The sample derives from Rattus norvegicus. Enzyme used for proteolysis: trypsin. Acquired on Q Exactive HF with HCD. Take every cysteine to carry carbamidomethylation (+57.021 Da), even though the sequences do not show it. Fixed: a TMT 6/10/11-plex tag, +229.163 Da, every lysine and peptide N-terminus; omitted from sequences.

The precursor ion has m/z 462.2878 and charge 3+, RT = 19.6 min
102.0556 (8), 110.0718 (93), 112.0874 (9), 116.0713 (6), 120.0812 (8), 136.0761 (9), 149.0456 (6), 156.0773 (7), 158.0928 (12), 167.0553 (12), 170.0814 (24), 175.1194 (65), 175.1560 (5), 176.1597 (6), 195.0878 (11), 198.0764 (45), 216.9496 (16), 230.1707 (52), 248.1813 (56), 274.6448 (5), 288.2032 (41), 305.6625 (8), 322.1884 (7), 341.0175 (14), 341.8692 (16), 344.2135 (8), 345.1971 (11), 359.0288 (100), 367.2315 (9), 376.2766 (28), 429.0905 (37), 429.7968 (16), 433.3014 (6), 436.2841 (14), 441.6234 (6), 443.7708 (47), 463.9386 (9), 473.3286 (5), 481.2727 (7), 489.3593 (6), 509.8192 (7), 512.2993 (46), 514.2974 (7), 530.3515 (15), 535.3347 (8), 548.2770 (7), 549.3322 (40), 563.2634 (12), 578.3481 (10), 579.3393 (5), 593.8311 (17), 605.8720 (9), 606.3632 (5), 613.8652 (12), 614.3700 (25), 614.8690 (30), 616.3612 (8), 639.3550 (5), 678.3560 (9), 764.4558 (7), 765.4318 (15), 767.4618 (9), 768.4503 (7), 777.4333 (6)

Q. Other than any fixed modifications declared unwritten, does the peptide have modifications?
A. The answer is no.

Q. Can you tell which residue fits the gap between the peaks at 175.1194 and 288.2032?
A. The distance between the peaks is 113.0838, which fits the residue mass of leucine or isoleucine (L/I), 113.0841.

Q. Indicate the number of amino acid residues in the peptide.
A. It contains 7 residues.

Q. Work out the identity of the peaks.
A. 175.1194 y1+; 288.2032 y2+; 509.8192 y6++; 367.2315 b1+; 514.2974 b2+; 436.2841 b3++; 549.3322 b5++; 605.8720 b6++; 158.0928 y1-NH3+; 102.0556 immonium E; 110.0718 immonium H; 112.0874 immonium R-NH3; 120.0812 immonium F; 230.1707 cleaved tag

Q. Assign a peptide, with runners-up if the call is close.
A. HFKPEIR
ID confidence: 0.95
Alternatives: none

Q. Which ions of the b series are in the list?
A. b1, b2, b3, b5 and b6.